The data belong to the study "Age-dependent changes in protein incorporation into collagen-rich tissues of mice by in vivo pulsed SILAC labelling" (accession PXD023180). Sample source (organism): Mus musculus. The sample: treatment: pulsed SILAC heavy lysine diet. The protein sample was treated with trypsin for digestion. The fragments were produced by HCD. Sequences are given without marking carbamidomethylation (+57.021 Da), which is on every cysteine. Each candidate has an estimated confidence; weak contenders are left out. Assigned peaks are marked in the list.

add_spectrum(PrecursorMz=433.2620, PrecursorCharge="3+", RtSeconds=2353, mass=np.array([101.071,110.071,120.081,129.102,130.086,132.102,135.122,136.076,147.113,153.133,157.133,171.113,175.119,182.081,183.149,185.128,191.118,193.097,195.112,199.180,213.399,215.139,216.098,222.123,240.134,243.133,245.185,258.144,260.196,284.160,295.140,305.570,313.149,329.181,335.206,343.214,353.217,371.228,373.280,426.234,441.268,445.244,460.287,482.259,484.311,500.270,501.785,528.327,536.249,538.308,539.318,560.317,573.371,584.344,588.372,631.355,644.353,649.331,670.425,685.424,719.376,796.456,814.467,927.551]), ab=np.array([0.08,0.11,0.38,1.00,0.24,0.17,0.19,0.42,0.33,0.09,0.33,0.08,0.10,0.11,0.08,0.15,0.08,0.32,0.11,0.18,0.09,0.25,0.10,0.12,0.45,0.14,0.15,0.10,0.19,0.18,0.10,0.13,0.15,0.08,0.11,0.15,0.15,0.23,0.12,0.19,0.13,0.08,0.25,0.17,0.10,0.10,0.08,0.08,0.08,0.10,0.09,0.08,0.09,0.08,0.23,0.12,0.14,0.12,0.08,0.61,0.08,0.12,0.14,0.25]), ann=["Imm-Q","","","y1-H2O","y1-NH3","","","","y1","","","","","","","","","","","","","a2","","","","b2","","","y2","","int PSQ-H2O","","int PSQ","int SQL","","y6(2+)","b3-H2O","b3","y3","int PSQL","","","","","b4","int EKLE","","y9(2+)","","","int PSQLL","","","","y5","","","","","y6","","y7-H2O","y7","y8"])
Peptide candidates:
1) IEKLEPSQLLK (99%)
Modifications: none | Molecular formula: C59H104N14O18 | Monoisotopic mass: 1296.7653 Da | Precursor error: -0.9 ppm | Share of listed intensity explained: 46% | Cleavages seen: 8 of 10 | Source protein: Titin (Ttn, A2ASS6) | Position in protein: 5190-5200 | Observed mass: 1296.764 Da | Cleavage: one end was not made by the enzyme